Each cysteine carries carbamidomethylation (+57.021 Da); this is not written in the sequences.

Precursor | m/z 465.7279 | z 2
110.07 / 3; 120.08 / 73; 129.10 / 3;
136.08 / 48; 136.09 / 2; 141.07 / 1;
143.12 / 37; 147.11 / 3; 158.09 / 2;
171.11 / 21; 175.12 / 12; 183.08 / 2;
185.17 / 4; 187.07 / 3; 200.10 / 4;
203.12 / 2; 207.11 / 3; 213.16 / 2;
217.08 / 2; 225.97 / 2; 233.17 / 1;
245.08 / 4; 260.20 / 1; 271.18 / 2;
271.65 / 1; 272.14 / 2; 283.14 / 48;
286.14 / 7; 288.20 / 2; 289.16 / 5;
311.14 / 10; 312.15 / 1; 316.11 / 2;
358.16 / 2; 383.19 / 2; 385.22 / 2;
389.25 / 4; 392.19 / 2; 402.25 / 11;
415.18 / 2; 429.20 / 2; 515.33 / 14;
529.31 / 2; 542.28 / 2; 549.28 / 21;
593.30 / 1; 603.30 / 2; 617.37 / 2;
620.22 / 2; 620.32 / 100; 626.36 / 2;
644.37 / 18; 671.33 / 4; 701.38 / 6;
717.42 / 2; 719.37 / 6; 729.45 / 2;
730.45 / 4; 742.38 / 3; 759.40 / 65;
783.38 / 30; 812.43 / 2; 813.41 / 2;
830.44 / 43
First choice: FYACTLR
Probability correct: 99%
Modified residues: only the fixed ones; Elemental formula: C42H63N11O11S; Calculated monoisotopic mass: 929.4429 Da; Precursor error: -1.8 ppm; Share of listed intensity explained: 53%; From protein: NADH dehydrogenase [ubiquinone] 1 beta subcomplex subunit 9 (ndufb9, A0A2U9CWT7); Position in protein: 35-41; Observed mass: 929.441 Da
Matched peaks: 175.12 (y1), 288.20 (y2), 389.25 (y3), 549.28 (y4), 620.32 (y5), 783.38 (y6), 392.19 (y6++), 311.14 (b2), 158.09 (y1-NH3), 271.18 (y2-NH3), 383.19 (y6-H2O++), 283.14 (a2), 120.08 (Imm-F), 136.08 (Imm-Y)
Likely also present: VADELLNR, 2+, precursor 465.26. Ions: 171.11 (b2), 286.14 (b3), 289.16 (y2), 402.25 (y3), 415.18 (b4), 515.33 (y4), 644.37 (y5), 759.40 (y6), 830.44 (y7)

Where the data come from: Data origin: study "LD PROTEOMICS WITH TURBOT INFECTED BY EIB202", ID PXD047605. Taxon: Scophthalmus maximus. Sample conditions: material: liver lipid droplets; time: 48 hours post-injection; treatment: PBS injection (control). Digested with trypsin. Acquisition: HCD on Q Exactive HF.